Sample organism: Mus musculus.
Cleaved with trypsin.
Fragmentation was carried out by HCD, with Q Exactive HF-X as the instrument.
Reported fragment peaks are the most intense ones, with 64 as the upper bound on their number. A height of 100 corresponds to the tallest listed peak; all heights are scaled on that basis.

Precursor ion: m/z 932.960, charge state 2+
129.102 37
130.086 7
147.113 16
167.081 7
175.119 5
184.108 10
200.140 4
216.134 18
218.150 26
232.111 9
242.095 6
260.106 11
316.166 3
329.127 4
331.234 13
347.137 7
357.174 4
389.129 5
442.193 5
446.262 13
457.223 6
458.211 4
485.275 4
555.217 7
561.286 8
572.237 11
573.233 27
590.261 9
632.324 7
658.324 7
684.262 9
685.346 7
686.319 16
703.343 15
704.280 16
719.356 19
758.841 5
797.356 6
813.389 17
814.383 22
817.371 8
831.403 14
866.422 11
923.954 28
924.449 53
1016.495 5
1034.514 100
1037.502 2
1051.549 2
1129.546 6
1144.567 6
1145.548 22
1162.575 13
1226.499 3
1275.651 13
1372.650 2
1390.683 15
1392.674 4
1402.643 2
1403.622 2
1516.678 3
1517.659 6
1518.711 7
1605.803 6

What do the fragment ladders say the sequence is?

The precursor's neutral mass is 1863.905 Da, given m/z 932.960 and charge 2+.

y series, reading in from the C-terminus, initial value water plus a proton (19.018):
y1 147.113: +128.095 = K
y2 218.150: +71.037 = A
y3 331.234: +113.084 = L/I
y4 446.262: +115.028 = D
y5 561.286: +115.024 = D
y6 632.324: +71.038 = A
y7 719.356: +87.032 = S
y8 866.422: +147.066 = F
y10 1034.514: +168.092 = a gap that could be A + P
y11 1162.575: +128.061 = Q
y12 1275.651: +113.076 = L/I
y13 1390.683: +115.032 = D
y15 1605.803: +215.120 = a gap that could be K + S
Last y -> MH+ (whole peptide): 259.11 = a gap that could be C + R, or M + Q

With a proton (1.007) as the starting point, the b ladder from the N-terminus reads:
b2 260.106: +259.099 = a gap that could be C + R, or M + Q
b3 347.137: +87.031 = S
b5 590.261: +243.124 = a gap that could be D + K, or R + S
b6 703.343: +113.082 = L/I
b7 831.403: +128.060 = Q

Given the precursor mass, the b ion at 347.137 and the y ion at 1390.683 break bonds that are 128.10 apart: K

Sequence with mass gaps: {259.099}SKDLQ{168.092}FSADDLAK. Leu and Ile weigh the same, so both are written L.

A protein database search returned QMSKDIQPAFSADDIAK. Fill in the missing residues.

The gap of 259.099 is QM, calculated 259.099.
The gap of 168.092 is PA, calculated 168.090.
Calculated mass 1863.904 Da; observed 1863.905 Da.

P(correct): 99%
Identified fragments:
- y10, 1034.514
- precursor-NH3++, 924.449
- y1-H2O, 129.102
- precursor-H2O++, 923.954
- b5-NH3, 573.233
- y2, 218.150
- y11-NH3, 1145.548
- b7-NH3, 814.383
- y7, 719.356
- int(SK), 216.134
- b7-H2O, 813.389
- y1, 147.113
- b6-NH3, 686.319
- b6, 703.343
- y13, 1390.683
- b7, 831.403
- y4, 446.262
- y3, 331.234
- y11, 1162.575
- y12, 1275.651
- y8, 866.422
- b2, 260.106
- b5, 590.261
- a2, 232.111
- y5, 561.286
- y1-NH3, 130.086
- y6, 632.324
- b3, 347.137
- y15, 1605.803
- y11-H2O, 1144.567
- b14-NH3, 1517.659
- b2-H2O, 242.095
- b4-H2O, 457.223
- b14-H2O++, 758.841
- int(SADD), 389.129
- y10-H2O, 1016.495
- y2-H2O, 200.140
- int(DIQ), 357.174
- b4-NH3, 458.211
- b3-H2O, 329.127
- int(PAF), 316.166
- b14-H2O, 1516.678